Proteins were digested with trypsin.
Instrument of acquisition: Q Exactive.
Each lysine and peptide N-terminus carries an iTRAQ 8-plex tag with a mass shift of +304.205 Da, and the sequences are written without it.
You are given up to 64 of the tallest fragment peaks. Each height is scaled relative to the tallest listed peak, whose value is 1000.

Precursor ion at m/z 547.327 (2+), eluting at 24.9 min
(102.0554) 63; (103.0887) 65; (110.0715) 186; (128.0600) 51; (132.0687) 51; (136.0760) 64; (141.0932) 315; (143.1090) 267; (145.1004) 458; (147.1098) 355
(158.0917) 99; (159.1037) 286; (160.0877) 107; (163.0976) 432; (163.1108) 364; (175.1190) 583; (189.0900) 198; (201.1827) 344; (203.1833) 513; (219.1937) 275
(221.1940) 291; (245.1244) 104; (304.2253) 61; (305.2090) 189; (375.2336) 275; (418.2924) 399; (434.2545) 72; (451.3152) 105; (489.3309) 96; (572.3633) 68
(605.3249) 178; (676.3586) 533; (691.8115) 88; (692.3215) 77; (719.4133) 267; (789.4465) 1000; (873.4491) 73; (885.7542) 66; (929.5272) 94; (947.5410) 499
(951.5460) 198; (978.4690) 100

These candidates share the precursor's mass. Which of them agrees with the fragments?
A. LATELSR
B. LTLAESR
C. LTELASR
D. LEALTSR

Option A. Matched b and y ion counts: 7 for A, 3 for B, 3 for C and 3 for D.

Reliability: high
Fragment matches: 102.0554 -> imm(E), 158.0917 -> y1-NH3, 175.1190 -> y1, 245.1244 -> y2-NH3, 305.2090 -> cleaved tag, 375.2336 -> y3, 418.2924 -> b1, 489.3309 -> b2, 572.3633 -> b3-H2O, 605.3249 -> y5, 676.3586 -> y6, 719.4133 -> b4